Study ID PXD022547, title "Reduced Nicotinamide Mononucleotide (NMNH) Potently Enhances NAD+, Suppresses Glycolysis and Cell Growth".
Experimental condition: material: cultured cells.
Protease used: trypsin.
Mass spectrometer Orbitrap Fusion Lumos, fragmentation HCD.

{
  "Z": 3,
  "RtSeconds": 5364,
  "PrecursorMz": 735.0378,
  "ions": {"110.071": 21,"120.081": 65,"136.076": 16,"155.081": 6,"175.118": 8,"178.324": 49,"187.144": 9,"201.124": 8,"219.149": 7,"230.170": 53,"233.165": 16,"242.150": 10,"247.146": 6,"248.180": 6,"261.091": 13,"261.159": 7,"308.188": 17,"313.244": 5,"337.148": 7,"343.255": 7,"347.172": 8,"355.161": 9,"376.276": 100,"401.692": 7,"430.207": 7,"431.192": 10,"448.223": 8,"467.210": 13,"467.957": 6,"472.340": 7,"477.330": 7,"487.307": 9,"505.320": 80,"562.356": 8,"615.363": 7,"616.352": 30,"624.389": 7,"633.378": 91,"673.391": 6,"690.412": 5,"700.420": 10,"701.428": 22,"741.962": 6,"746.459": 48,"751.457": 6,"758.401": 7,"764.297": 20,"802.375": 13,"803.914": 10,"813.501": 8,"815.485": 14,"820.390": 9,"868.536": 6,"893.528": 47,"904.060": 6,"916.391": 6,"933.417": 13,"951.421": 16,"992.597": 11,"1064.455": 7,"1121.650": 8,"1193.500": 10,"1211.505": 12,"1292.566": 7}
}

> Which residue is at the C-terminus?
K (lysine).

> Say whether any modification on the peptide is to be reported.
Reportable modification: yes; a TMT 6/10/11-plex tag on K17.

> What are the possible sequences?
QAFTPSSTMMEVFLQEK[+229.1629] (0.99)

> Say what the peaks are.
y1 +K[+229.1629]: 376.276
y2 +E: 505.320
y3 +Q: 633.378
y4 +L: 746.459
y5 +F: 893.528
y6 +V: 992.597
y7 +E: 1121.650
b3 +QAF: 347.172
b4 +T: 448.223
b8: 820.390
b9 +M: 951.421
b11 +ME: 1211.505
y2-H2O: 487.307
y3-H2O: 615.363
y3-NH3: 616.352
y3-H2O++: 308.188
b4-H2O: 430.207
b4-NH3: 431.192
b8-H2O: 802.375
b9-H2O: 933.417
b10-H2O: 1064.455
b11-H2O: 1193.500
b12-H2O: 1292.566
internal-VF-CO: 219.149
internal-FL-CO: 233.165
internal-LQ: 242.150
internal-VF: 247.146
internal-ME: 261.091
internal-FL: 261.159
Imm-F: 120.081
whole tag: 230.170

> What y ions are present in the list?
y1, y2, y3, y4, y5, y6 and y7.

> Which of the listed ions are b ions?
b3, b4, b8, b9 and b11.

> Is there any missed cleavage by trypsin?
Count: 0.

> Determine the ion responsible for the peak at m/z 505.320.
m/z 505.320 = y2; the last 2 residues (EK), charge 1+.